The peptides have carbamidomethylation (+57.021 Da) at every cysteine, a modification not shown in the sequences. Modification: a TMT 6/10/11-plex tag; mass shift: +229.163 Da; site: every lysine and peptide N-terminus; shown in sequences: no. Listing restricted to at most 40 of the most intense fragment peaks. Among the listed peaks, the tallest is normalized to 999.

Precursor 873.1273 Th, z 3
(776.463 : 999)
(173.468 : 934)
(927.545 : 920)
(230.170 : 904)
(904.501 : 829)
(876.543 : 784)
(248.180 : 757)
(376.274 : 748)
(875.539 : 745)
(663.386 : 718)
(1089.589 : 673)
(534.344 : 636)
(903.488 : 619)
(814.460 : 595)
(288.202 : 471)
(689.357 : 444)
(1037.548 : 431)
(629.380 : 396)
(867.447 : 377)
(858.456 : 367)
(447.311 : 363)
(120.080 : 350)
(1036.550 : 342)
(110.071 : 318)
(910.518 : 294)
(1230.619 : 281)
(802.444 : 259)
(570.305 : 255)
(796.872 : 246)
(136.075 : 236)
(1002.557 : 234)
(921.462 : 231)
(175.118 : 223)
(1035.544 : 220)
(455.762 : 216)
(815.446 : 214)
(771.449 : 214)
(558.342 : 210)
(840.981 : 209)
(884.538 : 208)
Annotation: 120.080: imm. F; 230.170: cleaved tag; 376.274: y1; 447.311: y2; 534.344: y3; 558.342: b3; 629.380: b4; 663.386: y4; 867.447: parent-NH3³⁺; 875.539: y6; 876.543: y6 13C; 904.501: b6; 921.462: y14²⁺; 1035.544: b7
Likeliest peptide: TLNAFQMTENNNIVIESAK with a sodium ion in place of a proton (+21.982 Da); the site is not settled
Conf.: high, 90%
Observed mass: 2616.360 Da

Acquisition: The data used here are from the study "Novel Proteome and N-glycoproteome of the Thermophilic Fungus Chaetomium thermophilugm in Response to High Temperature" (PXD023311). Biological source: Thermochaetoides thermophila. Recorded for this sample: strain: CGMCC 3.17990; material: mycelium; medium: CCM medium; time: 3 days growth; temperature: 30, 50 and 55 °C mixed in one TMT set; fraction: 7. The protease used was trypsin. The mass spectrometer used was Q Exactive Plus, with HCD as the fragmentation method.